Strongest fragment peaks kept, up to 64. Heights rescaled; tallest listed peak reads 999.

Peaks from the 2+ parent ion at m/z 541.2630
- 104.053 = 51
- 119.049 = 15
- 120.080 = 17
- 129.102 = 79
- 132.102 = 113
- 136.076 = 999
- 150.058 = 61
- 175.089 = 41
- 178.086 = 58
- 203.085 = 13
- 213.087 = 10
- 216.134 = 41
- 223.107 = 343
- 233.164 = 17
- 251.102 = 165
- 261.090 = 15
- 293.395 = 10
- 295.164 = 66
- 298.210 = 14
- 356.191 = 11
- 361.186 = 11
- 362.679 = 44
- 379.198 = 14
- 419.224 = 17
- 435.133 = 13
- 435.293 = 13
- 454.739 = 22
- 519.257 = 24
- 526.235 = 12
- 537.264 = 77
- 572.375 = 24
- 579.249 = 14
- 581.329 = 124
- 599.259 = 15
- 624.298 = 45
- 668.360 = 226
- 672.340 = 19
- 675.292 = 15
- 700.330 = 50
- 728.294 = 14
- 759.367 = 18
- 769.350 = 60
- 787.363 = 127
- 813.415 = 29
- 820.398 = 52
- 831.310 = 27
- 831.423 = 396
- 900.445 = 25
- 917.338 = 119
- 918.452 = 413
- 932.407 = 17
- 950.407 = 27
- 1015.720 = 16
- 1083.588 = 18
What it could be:
1. YSYSKGTYL 0.99
Molecular formula: C51H72N10O16 | Theoretical neutral mass: 1080.5128 Da | Mass error: -1.2 ppm | Share of listed intensity explained: 75% | Bonds covered: 6 of 8 | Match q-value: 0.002 | Organism: Homo sapiens | Precursor neutral mass: 1080.511 Da
What each peak is: 136.08 = imm(Y) | 918.45 = y8 | 831.42 = y7 | 223.11 = a2 | 668.36 = y6 | 251.10 = b2 | 787.36 = b7 | 581.33 = y5 | 132.10 = y1 | 295.16 = y2 | 769.35 = b7-H2O | 216.13 = internal SK | 813.42 = y7-H2O | 900.45 = y8-H2O | 759.37 = a7 | 932.41 = b8-H2O | 379.20 = internal YSK | 361.19 = internal YSK-H2O

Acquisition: Biological source: Homo sapiens. Sample conditions: strain: CD4.221 HLA-C*03:03 transfectant; material: B cell line cells; treatment: HIV-1 NL4-3 infection; extract: HLA class I-bound peptides (W6/32 immunoprecipitation). Enzyme field: none; sample not digested. Measured on Orbitrap Fusion Lumos.